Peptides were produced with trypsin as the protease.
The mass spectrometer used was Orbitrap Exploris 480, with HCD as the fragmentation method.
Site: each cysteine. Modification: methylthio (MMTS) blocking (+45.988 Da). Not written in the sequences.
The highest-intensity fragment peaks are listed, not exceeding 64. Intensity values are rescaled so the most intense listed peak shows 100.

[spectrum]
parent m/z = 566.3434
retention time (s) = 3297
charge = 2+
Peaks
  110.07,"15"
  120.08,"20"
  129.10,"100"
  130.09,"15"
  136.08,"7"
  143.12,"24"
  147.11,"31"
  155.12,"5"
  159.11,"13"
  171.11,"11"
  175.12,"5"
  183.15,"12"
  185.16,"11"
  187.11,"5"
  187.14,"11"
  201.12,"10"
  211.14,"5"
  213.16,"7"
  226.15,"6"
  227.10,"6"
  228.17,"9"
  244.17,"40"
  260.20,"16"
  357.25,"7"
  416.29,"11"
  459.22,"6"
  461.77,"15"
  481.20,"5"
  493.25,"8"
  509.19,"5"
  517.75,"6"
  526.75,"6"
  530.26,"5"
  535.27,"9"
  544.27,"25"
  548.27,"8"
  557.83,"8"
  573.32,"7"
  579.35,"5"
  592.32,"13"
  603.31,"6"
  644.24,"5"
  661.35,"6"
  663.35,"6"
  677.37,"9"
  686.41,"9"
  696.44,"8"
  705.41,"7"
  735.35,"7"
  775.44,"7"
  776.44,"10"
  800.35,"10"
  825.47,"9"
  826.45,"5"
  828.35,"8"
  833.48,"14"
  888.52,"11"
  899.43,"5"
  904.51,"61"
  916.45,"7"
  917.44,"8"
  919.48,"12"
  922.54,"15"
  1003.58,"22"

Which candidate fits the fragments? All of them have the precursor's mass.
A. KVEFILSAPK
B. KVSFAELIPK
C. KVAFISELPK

Answer C: KVAFISELPK. Matched b and y ion counts: 6 for A, 8 for B and 11 for C.

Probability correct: 0.99
Peak annotations:
120.08: immonium F
129.10: y1-H2O
130.09: y1-NH3
147.11: y1
211.14: b2-NH3
226.15: y2-H2O
228.17: b2
244.17: y2
357.25: y3
557.83: p-NH3^2
573.32: y5
686.41: y6
775.44: b7
833.48: y7
888.52: b8
904.51: y8
1003.58: y9
Probable co-eluting peptide: GHQAVVLAPEVTVHIK/3 at m/z 566.66, with y2 260.20, b5 493.25, b6 592.32, y6 696.44, b7 705.41, b8 776.44, y8 922.54